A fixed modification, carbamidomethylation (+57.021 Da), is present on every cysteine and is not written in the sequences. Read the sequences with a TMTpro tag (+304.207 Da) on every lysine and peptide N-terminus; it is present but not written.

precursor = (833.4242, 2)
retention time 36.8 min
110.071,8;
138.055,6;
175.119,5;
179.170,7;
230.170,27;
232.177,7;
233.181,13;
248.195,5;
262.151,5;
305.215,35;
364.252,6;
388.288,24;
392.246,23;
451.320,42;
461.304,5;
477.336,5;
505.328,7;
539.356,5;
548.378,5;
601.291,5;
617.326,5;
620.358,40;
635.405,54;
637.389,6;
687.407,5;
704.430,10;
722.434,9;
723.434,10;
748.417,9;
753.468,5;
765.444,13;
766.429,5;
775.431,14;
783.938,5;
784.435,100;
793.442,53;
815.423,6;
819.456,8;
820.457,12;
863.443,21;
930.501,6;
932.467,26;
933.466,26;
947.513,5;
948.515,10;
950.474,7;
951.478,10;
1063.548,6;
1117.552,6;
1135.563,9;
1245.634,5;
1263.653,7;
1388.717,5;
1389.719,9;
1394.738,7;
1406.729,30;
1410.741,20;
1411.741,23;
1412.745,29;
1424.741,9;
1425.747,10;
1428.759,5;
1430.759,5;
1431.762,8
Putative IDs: {"SLDQDS(+79.97)PSK picked at isotope +1": "90%", "SLDS(+79.97)NGAGEK": "5%"}
Modified residues: phosphorylation on S6
Chemical formula: C55[13C]14H116N13[15N]4O27P
Share of listed intensity explained: 48%
Backbone bonds with an ion: 7 of 8
Order not shown by the fragments: P7-S8
Ion assignments, assuming the first:
  451.320 y1
  635.405 y3
  392.246 b1
  505.328 b2
  620.358 b3
  748.417 b4
  863.443 b5
  704.430 y4-H3PO4
  819.456 y5-H3PO4
  947.513 y6-H3PO4
  932.467 b6-H3PO4
  364.252 a1
  477.336 a2
  783.938 p-H3PO4++
  305.215 whole tag
  784.435 p-H3PO4++ iso1
  820.457 y5-H3PO4 iso1
  933.466 b6-H3PO4 iso1
  948.515 y6-H3PO4 iso1

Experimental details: Species: Homo sapiens. enzyme=trypsin. Mass spectrometer: Orbitrap Exploris 480. Fragmentation method: HCD.